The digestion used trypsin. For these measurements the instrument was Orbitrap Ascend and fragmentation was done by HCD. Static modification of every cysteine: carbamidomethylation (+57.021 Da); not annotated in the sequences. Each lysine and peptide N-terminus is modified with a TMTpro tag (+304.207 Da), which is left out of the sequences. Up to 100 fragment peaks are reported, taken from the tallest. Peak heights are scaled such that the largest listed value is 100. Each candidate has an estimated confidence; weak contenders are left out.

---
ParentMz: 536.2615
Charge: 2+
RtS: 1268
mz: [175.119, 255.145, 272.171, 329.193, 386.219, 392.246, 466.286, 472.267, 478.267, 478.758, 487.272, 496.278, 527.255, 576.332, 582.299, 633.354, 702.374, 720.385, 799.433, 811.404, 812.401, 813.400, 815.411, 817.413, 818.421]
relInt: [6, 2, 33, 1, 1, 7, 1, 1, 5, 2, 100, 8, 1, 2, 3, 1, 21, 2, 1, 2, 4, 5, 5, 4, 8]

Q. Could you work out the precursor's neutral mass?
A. The neutral mass is 1070.508 Da, from (m/z − 1.00728) × 2.

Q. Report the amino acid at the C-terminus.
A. R = arginine.

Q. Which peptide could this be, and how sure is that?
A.
  SPSGS(ph)PR | 99%

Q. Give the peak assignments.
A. y1 at 175.12; y2 at 272.17; b1 at 392.25; b3 at 576.33; b4 at 633.35; y2-NH3 at 255.15; y6-H3PO4 at 582.30; b5-H3PO4 at 702.37; b6-H3PO4 at 799.43; precursor-H3PO4²⁺ at 487.27; precursor-H2O²⁺ at 527.26

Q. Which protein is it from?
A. Serine/arginine-rich splicing factor 7 (SRSF7, Q16629), residues 223 to 229.

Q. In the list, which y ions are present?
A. y1 and y2.